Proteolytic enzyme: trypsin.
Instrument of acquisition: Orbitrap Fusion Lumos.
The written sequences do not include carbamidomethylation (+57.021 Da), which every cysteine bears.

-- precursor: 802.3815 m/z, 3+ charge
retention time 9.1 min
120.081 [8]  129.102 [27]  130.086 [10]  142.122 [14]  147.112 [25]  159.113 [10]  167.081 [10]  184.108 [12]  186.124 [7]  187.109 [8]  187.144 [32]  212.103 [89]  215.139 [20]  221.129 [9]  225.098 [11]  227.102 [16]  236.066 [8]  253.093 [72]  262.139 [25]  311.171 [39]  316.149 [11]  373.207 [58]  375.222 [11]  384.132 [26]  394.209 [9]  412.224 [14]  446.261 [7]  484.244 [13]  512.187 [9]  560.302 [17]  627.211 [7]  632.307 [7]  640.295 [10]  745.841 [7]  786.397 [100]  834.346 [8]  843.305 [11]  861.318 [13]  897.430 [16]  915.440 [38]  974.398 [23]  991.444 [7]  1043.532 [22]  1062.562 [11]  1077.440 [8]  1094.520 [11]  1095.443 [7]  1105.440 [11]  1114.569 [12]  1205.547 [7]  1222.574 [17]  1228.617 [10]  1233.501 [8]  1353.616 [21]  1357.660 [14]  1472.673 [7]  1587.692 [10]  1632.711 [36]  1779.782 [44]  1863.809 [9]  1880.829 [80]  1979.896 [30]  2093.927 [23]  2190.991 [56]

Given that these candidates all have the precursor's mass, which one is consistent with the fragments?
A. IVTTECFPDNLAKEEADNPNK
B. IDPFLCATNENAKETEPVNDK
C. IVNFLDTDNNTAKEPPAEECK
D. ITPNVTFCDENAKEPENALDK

Candidate D. Matches (b and y ions) = 2 for A, 2 for B, 1 for C and 19 for D.

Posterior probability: 99%
Peak identities: 147.112 [y1], 262.139 [y2], 375.222 [y3], 446.261 [y4], 560.302 [y5], 786.397 [y7], 915.440 [y8], 1043.532 [y9], 1114.569 [y10], 1228.617 [y11], 1357.660 [y12], 1472.673 [y13], 1632.711 [y14], 1779.782 [y15], 1880.829 [y16], 1979.896 [y17], 2093.927 [y18], 2190.991 [y19], 215.139 [b2], 129.102 [y1-H2O], 130.086 [y1-NH3], 897.430 [y8-H2O], 1863.809 [y16-NH3], 187.144 [a2], 184.108 [PN-CO internal], 212.103 [PN internal], 227.102 [EP internal], 311.171 [PNV internal], 640.295 [PENALD internal], 120.081 [imm F]
Another precursor seems to contribute: DHMQDSFLMQPEK (2+, m/z 803.35): 253.093 [b2], 373.207 [y3], 384.132 [b3], 632.307 [y5], 861.318 [b7], 974.398 [b8], 1094.520 [y9], 1105.440 [b9], 1222.574 [y10], 1233.501 [b10], 1353.616 [y11]